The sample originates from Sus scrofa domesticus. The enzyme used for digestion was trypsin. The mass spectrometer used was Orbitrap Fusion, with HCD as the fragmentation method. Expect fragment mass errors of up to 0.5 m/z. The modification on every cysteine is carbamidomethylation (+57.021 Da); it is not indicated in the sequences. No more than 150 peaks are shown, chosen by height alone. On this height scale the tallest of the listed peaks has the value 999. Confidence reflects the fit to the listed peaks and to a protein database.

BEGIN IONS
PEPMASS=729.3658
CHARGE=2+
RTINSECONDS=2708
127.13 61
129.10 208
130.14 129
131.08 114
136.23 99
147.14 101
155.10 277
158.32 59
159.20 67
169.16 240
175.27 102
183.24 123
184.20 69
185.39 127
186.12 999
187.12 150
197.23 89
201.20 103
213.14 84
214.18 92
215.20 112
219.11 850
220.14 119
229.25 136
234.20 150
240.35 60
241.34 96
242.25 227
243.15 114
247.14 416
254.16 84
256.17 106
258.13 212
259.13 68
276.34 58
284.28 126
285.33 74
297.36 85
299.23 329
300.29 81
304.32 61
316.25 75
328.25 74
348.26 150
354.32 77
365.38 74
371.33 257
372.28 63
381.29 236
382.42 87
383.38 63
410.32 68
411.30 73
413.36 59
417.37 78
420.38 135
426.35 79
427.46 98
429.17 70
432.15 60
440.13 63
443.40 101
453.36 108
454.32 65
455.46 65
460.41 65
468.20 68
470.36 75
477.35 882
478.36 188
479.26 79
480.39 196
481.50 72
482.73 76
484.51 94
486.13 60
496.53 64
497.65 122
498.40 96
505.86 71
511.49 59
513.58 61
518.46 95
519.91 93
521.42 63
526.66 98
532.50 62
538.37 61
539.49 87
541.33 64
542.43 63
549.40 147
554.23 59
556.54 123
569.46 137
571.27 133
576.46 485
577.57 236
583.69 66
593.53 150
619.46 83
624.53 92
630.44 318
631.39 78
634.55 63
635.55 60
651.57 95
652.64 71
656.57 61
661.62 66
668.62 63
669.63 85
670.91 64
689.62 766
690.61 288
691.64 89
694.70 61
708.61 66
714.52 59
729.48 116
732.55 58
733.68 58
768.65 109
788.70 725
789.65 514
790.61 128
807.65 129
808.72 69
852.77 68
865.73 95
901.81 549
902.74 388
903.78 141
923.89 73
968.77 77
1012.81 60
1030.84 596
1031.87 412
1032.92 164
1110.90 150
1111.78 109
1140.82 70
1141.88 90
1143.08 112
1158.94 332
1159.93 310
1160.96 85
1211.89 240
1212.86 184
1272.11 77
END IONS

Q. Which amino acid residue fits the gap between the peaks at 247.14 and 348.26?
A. The gap is 101.12, which matches threonine (T), residue mass 101.05.

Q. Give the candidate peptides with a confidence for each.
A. {"M[+15.9949]VTSTDVDIVFSK": "99%"}

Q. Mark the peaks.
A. 219.11 -> a2 | 247.14 -> b2 | 381.29 -> y3 | 129.10 -> y1-H2O | 480.39 -> y4 | 593.53 -> y5 | 348.26 -> b3 | 234.20 -> y2 | 229.25 -> b2-H2O | 807.65 -> y7 | 147.14 -> y1 | 382.42 -> y3 M+1 | 417.37 -> b4-H2O | 481.50 -> y4 M+1 | 808.72 -> y7 M+1

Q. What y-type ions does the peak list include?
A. y1, y2, y3, y4, y5 and y7.

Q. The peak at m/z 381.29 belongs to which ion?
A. mz=381.29; ion=y3; description=the last 3 residues (FSK), charge 1+

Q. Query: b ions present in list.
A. b2 and b3.

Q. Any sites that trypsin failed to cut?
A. No site was missed.